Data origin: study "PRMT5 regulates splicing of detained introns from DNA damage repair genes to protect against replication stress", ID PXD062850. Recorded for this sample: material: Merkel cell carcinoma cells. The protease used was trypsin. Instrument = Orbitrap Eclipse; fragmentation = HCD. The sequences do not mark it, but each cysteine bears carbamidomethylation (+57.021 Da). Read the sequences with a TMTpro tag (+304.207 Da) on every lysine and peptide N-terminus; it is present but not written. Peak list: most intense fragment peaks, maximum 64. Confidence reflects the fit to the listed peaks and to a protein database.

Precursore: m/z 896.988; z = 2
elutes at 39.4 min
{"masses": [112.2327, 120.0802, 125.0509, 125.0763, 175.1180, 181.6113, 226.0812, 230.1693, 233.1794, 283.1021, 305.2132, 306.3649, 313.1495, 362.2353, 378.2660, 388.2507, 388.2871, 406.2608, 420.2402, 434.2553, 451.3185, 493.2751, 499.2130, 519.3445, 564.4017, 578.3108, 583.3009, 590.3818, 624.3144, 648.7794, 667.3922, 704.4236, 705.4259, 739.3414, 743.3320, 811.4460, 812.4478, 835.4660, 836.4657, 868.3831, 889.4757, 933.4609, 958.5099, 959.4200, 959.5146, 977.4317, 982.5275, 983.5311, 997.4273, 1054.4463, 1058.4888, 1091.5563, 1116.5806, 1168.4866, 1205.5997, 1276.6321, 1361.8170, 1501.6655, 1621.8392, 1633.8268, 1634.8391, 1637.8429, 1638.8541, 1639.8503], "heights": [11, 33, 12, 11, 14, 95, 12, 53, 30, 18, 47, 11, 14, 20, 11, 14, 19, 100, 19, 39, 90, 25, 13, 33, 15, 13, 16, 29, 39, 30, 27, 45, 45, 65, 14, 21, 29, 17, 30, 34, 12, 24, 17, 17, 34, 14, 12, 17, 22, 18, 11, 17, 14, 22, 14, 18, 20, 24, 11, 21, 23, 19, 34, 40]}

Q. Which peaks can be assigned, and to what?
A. y1 +K = 451.3185, y3 +SE = 667.3922, y5 +GS = 811.4460, y6 +F = 958.5099, b1 +T = 406.2608, b2 +I = 519.3445, b3 +A = 590.3818, b4 +N = 704.4236, b5 +M = 835.4660, b6 +F = 982.5275, a1 = 378.2660, imm F = 120.0802, tag ion = 305.2132

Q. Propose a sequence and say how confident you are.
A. TIANMFGSSEK
Estimated confidence: 99%

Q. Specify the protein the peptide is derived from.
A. Lymphoid-specific helicase (HELLS, Q9NRZ9), residues 487 to 497.